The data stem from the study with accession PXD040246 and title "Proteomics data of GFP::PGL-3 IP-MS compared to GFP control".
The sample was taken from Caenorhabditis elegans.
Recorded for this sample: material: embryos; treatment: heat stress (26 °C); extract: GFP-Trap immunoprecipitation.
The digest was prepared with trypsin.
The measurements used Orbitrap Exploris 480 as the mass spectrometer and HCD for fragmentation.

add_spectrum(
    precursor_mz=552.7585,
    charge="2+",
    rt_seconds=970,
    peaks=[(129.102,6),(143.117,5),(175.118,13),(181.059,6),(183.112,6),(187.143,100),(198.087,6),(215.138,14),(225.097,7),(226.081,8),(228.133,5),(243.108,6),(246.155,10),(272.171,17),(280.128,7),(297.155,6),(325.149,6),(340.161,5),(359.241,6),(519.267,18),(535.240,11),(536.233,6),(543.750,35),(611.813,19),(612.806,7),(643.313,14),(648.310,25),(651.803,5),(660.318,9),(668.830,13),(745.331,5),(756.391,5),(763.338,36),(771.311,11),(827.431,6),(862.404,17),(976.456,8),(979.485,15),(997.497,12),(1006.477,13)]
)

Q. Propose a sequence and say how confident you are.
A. QNVDEC[+57.0215]IAR
Conf.: very high, 99%

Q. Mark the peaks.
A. {"y1": 175.118, "y2": 246.155, "y3": 359.241, "y4": 519.267, "y5": 648.310, "y6": 763.338, "y7": 862.404, "y8": 976.456, "b2": 243.108, "y6-H2O": 745.331, "b2-H2O": 225.097, "b2-NH3": 226.081, "b3-NH3": 325.149, "precursor-H2O 2+": 543.750}

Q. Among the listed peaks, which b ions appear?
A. b2.

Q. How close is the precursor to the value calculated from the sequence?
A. The m/z calculates to 552.7588, so the error is -0.5 ppm.